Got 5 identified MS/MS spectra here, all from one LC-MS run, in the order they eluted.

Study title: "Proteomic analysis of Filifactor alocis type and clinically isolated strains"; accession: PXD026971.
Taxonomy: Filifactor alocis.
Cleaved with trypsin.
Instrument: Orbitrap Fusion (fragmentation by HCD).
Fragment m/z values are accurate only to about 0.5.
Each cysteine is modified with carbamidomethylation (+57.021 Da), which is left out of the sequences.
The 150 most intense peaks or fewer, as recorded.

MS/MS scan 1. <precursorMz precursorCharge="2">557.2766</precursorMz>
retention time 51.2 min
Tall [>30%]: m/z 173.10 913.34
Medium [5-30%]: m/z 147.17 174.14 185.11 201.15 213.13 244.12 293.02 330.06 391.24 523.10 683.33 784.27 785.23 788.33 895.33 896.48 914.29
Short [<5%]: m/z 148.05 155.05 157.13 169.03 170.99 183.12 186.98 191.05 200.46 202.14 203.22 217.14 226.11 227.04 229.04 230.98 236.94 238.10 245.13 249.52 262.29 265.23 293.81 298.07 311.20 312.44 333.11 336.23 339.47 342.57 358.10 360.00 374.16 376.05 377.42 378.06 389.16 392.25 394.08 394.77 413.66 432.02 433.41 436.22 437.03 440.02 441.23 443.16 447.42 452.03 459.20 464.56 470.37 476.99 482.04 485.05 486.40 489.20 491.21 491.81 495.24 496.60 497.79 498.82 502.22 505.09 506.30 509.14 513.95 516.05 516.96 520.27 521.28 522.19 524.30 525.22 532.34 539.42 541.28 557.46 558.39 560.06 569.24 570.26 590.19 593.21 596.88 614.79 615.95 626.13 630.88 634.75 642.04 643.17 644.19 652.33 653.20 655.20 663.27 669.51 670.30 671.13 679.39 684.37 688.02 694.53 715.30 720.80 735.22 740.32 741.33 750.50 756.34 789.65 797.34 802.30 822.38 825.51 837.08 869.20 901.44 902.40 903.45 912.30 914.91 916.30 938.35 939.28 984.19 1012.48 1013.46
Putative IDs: {"TVETYEFPK": 0.99}
Calculated monoisotopic mass: 1112.5390 Da | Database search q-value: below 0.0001
Fragment matches: 147.17 (y1); 244.12 (y2); 391.24 (y3); 520.27 (y4); 683.33 (y5); 784.27 (y6); 913.34 (y7); 1012.48 (y8); 201.15 (b2); 330.06 (b3); 226.11 (y2-H2O); 374.16 (y3-NH3); 895.33 (y7-H2O); 183.12 (b2-H2O); 173.10 (a2); 392.25 (y3 13C); 521.28 (y4 13C); 684.37 (y5 13C); 785.23 (y6 13C); 914.29 (y7 13C)

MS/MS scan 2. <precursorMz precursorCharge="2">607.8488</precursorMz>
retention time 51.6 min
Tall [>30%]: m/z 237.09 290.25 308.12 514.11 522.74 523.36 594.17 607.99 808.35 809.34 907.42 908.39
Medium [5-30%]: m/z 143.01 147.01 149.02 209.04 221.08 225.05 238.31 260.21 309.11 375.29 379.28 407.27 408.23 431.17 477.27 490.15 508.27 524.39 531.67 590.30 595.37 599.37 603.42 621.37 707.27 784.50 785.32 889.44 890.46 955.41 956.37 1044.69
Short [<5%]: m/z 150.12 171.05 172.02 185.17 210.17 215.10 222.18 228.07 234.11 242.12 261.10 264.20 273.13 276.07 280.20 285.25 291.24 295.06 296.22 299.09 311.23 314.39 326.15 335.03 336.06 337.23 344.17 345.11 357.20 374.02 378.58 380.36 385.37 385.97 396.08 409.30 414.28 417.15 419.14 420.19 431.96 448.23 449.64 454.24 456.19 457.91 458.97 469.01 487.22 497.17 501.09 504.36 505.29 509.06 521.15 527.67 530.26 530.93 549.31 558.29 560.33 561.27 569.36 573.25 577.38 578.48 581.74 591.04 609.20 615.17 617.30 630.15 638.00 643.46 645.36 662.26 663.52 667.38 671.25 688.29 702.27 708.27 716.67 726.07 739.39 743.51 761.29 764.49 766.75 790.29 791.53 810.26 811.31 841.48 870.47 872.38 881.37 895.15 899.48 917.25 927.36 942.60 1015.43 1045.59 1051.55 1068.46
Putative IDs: {"GIHVTIYGNLK": 0.99}
Calculated monoisotopic mass: 1213.6819 Da | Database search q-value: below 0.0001
Fragment matches: 147.01 (y1); 260.21 (y2); 431.17 (y4); 594.17 (y5); 707.27 (y6); 808.35 (y7); 907.42 (y8); 1044.69 (y9); 522.74 (y9++); 171.05 (b2); 308.12 (b3); 407.27 (b4); 508.27 (b5); 621.37 (b6); 955.41 (b9); 1068.46 (b10); 242.12 (y2-H2O); 889.44 (y8-H2O); 490.15 (b5-H2O); 143.01 (a2); 379.28 (a4); 408.23 (b4 13C); 708.27 (y6 13C); 809.34 (y7 13C); 908.39 (y8 13C); 956.37 (b9 13C); 1045.59 (y9 13C)

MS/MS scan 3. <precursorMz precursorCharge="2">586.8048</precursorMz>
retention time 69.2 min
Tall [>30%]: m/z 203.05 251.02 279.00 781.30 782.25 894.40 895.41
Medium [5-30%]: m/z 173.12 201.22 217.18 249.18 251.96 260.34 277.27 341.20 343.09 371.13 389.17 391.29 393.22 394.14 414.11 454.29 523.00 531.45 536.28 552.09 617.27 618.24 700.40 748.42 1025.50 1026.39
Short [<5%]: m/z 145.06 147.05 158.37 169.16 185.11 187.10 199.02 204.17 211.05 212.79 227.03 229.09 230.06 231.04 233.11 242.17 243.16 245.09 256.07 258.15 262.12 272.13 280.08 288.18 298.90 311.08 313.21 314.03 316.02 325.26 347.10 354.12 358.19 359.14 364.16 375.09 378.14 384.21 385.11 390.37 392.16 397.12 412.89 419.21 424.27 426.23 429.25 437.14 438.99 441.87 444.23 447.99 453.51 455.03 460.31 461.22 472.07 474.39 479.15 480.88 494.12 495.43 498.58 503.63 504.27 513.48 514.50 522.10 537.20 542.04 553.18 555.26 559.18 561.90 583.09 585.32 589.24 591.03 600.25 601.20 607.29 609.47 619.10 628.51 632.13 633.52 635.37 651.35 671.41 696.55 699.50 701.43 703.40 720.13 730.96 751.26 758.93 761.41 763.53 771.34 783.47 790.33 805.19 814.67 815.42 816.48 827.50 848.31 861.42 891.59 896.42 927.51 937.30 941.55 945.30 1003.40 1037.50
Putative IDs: {"FMIYSAAELK": 0.99}
Calculated monoisotopic mass: 1171.5947 Da | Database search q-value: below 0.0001
Fragment matches: 147.05 (y1); 389.17 (y3); 618.24 (y6); 781.30 (y7); 894.40 (y8); 1025.50 (y9); 279.00 (b2); 600.25 (y6-H2O); 251.02 (a2); 364.16 (a3); 619.10 (y6 13C); 782.25 (y7 13C); 895.41 (y8 13C)

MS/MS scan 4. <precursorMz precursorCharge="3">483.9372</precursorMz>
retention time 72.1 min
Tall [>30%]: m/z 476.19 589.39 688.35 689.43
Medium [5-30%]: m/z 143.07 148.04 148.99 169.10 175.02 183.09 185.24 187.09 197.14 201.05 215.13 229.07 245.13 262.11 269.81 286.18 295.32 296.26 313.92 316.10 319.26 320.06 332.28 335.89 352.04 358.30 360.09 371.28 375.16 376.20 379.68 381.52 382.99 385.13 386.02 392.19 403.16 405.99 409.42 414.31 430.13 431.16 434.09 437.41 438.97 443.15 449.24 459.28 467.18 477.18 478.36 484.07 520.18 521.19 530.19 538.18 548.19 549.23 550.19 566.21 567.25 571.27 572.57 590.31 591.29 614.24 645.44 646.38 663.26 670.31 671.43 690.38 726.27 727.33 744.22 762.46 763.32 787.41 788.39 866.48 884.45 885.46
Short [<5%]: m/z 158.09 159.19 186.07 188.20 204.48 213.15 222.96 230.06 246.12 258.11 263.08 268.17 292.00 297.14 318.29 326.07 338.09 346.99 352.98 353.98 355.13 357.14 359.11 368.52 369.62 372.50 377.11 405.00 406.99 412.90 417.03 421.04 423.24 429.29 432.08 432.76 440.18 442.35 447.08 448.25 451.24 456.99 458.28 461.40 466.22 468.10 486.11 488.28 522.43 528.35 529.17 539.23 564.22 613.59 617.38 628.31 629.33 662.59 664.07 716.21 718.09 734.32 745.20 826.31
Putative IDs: {"VESSYPVVLTISR": 0.99}
Calculated monoisotopic mass: 1448.7875 Da | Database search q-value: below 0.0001
Fragment matches: 175.02 (y1); 262.11 (y2); 375.16 (y3); 476.19 (y4); 589.39 (y5); 295.32 (y5++); 688.35 (y6); 787.41 (y7); 884.45 (y8); 229.07 (b2); 316.10 (b3); 403.16 (b4); 566.21 (b5); 663.26 (b6); 332.28 (b6++); 571.27 (y5-H2O); 548.19 (b5-H2O); 201.05 (a2); 385.13 (b4-H2O or y7-H2O++); 538.18 (b10++ or a5); 376.20 (y3 13C); 477.18 (y4 13C); 567.25 (b5 13C); 590.31 (y5 13C); 664.07 (b6 13C); 689.43 (y6 13C); 788.39 (y7 13C); 885.46 (y8 13C)

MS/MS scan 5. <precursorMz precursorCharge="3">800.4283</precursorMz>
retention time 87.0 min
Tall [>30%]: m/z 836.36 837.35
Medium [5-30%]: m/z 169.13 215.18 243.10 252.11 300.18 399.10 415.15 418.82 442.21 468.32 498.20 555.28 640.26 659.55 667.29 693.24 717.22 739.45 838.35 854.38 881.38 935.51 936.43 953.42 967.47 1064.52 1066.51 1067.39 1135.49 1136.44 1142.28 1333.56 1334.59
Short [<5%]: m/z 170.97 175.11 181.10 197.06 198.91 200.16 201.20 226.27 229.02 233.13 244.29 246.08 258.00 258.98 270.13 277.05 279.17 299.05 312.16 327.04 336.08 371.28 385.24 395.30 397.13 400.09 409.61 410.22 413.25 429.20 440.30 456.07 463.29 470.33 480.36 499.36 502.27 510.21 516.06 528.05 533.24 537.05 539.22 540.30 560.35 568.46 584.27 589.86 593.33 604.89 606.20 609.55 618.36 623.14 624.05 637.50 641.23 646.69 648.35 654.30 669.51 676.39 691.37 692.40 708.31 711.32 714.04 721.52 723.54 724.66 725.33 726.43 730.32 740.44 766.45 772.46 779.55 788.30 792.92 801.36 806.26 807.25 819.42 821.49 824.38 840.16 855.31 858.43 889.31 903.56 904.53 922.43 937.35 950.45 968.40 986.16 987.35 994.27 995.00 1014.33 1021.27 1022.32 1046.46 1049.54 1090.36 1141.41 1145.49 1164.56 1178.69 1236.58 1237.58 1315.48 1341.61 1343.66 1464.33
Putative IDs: {"LEGLDYYLVPTAEVPVTNIHR": 0.99}
Calculated monoisotopic mass: 2398.2533 Da | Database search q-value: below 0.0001
Fragment matches: 175.11 (y1); 312.16 (y2); 539.22 (y4); 640.26 (y5); 739.45 (y6); 836.36 (y7); 418.82 (y7++); 935.51 (y8); 1064.52 (y9); 1135.49 (y10); 1333.56 (y12); 667.29 (y12++); 243.10 (b2); 300.18 (b3); 413.25 (b4); 691.37 (b6); 854.38 (b7); 967.47 (b8); 1066.51 (b9); 819.42 (y7-NH3); 215.18 (a2); 641.23 (y5 13C); 740.44 (y6 13C); 837.35 (y7 13C); 855.31 (b7 13C); 968.40 (b8 13C); 1067.39 (b9 13C); 1136.44 (y10 13C); 1334.59 (y12 13C)